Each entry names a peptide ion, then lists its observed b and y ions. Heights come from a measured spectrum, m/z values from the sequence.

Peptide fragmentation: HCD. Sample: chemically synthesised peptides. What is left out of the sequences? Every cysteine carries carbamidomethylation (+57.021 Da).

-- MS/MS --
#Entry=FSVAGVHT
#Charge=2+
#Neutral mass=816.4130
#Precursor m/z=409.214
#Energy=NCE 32
207.111;100 y(4) 2+
356.193;73 y(3)
670.352;52 y(7)
583.320;37 y(6)
235.108;24 b(2)
484.251;5 y(5)
257.124;4 y(2)

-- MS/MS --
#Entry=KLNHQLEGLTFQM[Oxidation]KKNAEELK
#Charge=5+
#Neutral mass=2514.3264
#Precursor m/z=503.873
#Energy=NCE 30
460.751;100 b(8) 2+
517.293;72 b(9) 2+
553.797;72 y(9) 2+
260.197;67 y(2)
741.885;61 y(12) 2+
493.288;58 b(4)
461.243;57 y(11) 3+
691.361;52 y(11) 2+
589.319;51 y(5)
567.817;45 b(10) 2+
311.177;43 b(5) 2+
617.827;43 y(10) 2+
147.113;33 y(1)
518.282;33 y(4)
826.937;30 y(14) 2+
432.240;28 b(7) 2+
367.719;25 b(6) 2+
632.336;25 y(16) 3+
247.148;22 b(4) 2+
621.347;18 b(5)
480.280;16 y(8) 2+
416.232;15 y(7) 2+
831.457;13 y(7)
242.186;12 b(2)
494.926;12 y(12) 3+
551.627;12 y(14) 3+
1033.579;12 b(9)
920.495;10 b(8)
165.101;9 b(4) 3+

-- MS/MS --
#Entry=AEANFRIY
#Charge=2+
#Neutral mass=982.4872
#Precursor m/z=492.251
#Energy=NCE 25
783.415;100 y(6)
201.087;50 b(2)
712.378;28 y(5)
598.335;14 y(4)
182.081;11 y(1)
451.266;10 y(3)
802.421;9 b(7)
272.124;8 b(3)
392.211;6 y(6) 2+
689.337;6 b(6)
912.457;5 y(7)
295.165;4 y(2)
386.167;3 b(4)
345.172;2 b(6) 2+
401.714;2 b(7) 2+
456.732;2 y(7) 2+
533.235;1 b(5)

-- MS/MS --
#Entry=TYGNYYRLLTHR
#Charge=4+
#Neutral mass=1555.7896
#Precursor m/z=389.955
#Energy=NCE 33
646.847;100 y(10) 2+
175.119;96 y(1)
561.314;83 y(8) 2+
479.783;73 y(7) 2+
413.226;65 y(3)
312.178;29 y(2)
618.336;29 y(9) 2+
526.310;23 y(4)
398.251;20 y(6) 2+
639.394;20 y(5)
156.593;8 y(2) 2+
207.116;8 y(3) 2+
265.118;6 b(2)
176.108;3 y(4) 3+
263.658;1 y(4) 2+

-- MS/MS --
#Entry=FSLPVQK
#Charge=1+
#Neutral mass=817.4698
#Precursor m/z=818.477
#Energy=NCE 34
471.293;100 y(4)
275.171;29 y(2)
584.377;10 y(5)
374.240;7 y(3)
235.108;5 b(2)
445.245;5 b(4)
544.313;3 b(5)
147.113;2 y(1)
348.192;2 b(3)
671.409;2 y(6)
672.372;1 b(6)